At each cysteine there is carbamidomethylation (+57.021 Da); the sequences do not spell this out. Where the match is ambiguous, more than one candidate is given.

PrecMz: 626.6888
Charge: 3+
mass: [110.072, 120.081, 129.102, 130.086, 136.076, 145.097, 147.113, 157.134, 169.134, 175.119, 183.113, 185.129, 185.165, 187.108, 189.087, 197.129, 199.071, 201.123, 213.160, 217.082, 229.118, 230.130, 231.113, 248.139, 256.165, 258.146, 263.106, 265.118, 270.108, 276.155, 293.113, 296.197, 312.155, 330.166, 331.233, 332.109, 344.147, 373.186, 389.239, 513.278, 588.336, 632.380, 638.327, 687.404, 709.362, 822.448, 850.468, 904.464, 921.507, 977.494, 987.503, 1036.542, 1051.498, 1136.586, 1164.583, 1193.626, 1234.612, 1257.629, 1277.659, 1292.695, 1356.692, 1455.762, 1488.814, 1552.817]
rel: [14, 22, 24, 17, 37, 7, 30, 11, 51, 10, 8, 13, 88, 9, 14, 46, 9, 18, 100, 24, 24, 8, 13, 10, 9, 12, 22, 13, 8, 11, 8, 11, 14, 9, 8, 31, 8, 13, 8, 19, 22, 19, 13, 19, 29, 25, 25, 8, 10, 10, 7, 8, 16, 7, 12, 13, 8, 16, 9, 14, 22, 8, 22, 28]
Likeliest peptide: VLIPVVNQTHQM[+15.9949]LLEK (0.99)
Chemical formula: C84H144N22O24S | Theoretical neutral mass: 1877.0445 Da | Matched intensity: 37% | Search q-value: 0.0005
Peak labels: [(213.160, "b2"), (185.165, "a2"), (147.113, "y1"), (1552.817, "y13"), (129.102, "y1-H2O"), (1356.692, "y11"), (1488.814, "y13-CH4SO"), (130.086, "y1-NH3"), (1257.629, "y10"), (110.072, "imm(H)"), (1292.695, "y11-CH4SO"), (1193.626, "y10-CH4SO"), (258.146, "y2-H2O"), (296.197, "PVV internal"), (276.155, "y2"), (1455.762, "y12"), (389.239, "y3")]

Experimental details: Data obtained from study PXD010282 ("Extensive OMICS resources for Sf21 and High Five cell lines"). Organisms in this study: Spodoptera frugiperda and Trichoplusia ni. The sample: strain: Sf21; material: cells; extract: tryptic peptides, high pH reversed-phase prefractionated; method: MaxQuant Andromeda peak list, HCD FTMS. The peptides result from digestion with trypsin. Multiply charged fragments may be listed at their singly charged m/z, since the data were charge-deconvoluted.